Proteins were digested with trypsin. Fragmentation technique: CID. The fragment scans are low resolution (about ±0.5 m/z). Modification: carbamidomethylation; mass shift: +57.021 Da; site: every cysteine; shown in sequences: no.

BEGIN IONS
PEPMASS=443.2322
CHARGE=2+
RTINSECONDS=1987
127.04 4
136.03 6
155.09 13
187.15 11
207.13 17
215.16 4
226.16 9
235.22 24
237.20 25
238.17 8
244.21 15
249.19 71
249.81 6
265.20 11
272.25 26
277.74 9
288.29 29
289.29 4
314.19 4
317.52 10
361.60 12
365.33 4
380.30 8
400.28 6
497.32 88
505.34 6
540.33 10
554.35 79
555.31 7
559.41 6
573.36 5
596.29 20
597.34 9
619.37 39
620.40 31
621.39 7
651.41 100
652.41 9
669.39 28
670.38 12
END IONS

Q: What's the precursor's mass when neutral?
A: Computed: 884.450 Da. Method: (m/z − 1.00728) × 2.

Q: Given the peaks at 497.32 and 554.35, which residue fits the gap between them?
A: Delta = 57.03; match: glycine (G) (residue mass 57.02).

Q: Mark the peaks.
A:
207.13 a2
235.22 b2
249.19 y4++
272.25 y2
277.74 y5++
314.19 b3-H2O
400.28 y3
497.32 y4
554.35 y5
555.31 y5 13C
596.29 b6-H2O
651.41 y6
652.41 y6 13C

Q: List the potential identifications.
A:
1) YAPGPQPR (99%)